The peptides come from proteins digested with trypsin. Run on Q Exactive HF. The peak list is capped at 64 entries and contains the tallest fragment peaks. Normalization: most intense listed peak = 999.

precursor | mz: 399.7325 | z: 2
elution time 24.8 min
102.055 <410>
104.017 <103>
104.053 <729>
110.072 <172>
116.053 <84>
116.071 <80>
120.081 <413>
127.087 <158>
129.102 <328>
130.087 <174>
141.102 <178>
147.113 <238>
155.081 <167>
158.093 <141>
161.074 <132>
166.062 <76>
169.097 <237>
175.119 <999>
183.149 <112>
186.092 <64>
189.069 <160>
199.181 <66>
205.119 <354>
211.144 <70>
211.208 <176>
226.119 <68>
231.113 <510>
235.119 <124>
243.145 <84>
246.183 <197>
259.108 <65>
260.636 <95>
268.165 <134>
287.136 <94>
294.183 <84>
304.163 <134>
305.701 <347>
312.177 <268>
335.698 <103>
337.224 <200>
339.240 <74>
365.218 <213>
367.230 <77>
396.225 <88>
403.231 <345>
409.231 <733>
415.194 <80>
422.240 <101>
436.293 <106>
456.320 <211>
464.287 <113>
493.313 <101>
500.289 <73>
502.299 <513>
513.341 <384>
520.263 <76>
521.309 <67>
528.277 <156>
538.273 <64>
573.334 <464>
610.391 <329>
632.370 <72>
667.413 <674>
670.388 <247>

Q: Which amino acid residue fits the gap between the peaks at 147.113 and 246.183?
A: For a gap of 99.070, the match is valine (V), with residue mass 99.068.

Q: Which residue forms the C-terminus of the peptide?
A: The residue is lysine (K).

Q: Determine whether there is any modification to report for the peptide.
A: Nope.

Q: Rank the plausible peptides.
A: {"MGPGPIVK": 0.99}

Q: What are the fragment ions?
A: 104.053 -> immonium M, 667.413 -> y(7), 513.341 -> y(5), 305.701 -> y(6)²⁺, 610.391 -> y(6), 129.102 -> y(1)-H2O, 147.113 -> y(1), 365.218 -> internal PGPI, 456.320 -> y(4), 246.183 -> y(2), 130.087 -> y(1)-NH3, 189.069 -> b(2), 268.165 -> internal GPI, 161.074 -> a(2), 464.287 -> internal PGPIV
Probably mixed in: NKDGIPAVVER [z=3] - 175.119 -> y(1), 243.145 -> b(2), 304.163 -> y(2), 403.231 -> y(3), 415.194 -> b(4), 502.299 -> y(4), 528.277 -> b(5), 573.334 -> y(5), 670.388 -> y(6)